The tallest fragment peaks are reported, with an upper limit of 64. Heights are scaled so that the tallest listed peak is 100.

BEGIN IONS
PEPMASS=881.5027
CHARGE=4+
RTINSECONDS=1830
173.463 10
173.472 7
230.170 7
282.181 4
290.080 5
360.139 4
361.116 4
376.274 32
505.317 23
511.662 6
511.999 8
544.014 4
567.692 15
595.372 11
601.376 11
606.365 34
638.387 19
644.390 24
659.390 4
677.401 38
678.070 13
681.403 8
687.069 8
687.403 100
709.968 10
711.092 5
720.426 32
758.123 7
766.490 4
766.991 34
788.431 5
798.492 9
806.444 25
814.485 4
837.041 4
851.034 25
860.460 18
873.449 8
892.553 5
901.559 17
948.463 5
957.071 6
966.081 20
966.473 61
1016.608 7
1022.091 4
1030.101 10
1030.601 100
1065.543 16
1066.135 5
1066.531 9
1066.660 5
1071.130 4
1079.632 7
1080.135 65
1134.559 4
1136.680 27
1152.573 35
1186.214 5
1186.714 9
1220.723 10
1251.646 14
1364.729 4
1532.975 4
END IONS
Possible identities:
#1 (tmt)-K(tmt)K(tmt)FEVVNPATEEVIVSVC(cam)EATEK(tmt), secure, 99%
Modifications: a TMT 6/10/11-plex tag on the N-terminus, a TMT 6/10/11-plex tag on K1, a TMT 6/10/11-plex tag on K2, carbamidomethylation on C18 and a TMT 6/10/11-plex tag on K23 | Molecular formula: C146[13C]16H268N32[15N]4O47S | Calculated monoisotopic mass: 3521.9826 Da | Intensity explained: 83% | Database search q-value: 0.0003 | Protein: aldehyde dehydrogenase (NAD(+)) (CTHT_0006570, G0RYG1) | Location: 128-150 | Observed mass: 3521.982 Da
Assigned peaks: 230.170 whole tag; 290.080 int C(cam)E; 360.139 int TEE; 361.116 int C(cam)EA; 376.274 y1+; 505.317 y2+; 511.662 b7+++; 511.999 b7+++ 13C; 544.014 b8+++; 567.692 b9+++; 601.376 b10+++; 606.365 y3+; 644.390 b11+++; 659.390 y4-H2O+; 677.401 y4+; 687.403 b12+++; 709.968 b6++; 720.426 b13+++; 758.123 b14+++; 766.991 b7++; 788.431 y5-H2O+; 806.444 y5+; 851.034 b9++; 892.553 b10-H2O++; 901.559 b10++; 948.463 y6-H2O+; 957.071 b11-H2O++; 966.081 b11++; 966.473 y6+; 1022.091 b12-NH3++; 1030.601 b12++; 1065.543 y7+; 1071.130 b13-H2O++; 1080.135 b13++; 1134.559 y8-H2O+; 1136.680 b14++; 1152.573 y8+; 1186.214 b15++; 1186.714 b15++ 13C; 1220.723 b16-H2O++; 1251.646 y9+; 1364.729 y10+; 1532.975 b7+

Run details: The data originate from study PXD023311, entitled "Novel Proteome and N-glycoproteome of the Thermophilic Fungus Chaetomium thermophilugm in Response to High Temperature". Species: Thermochaetoides thermophila. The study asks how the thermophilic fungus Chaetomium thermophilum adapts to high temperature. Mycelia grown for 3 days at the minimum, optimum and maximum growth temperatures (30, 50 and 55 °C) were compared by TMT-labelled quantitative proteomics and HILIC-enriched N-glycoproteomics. Experimental condition: strain: CGMCC 3.17990; material: mycelium; medium: CCM medium; time: 3 days growth; temperature: 30, 50 and 55 °C mixed in one TMT set; fraction: 4. The enzyme used for digestion was trypsin. Spectra were acquired by HCD fragmentation; the instrument was Q Exactive Plus.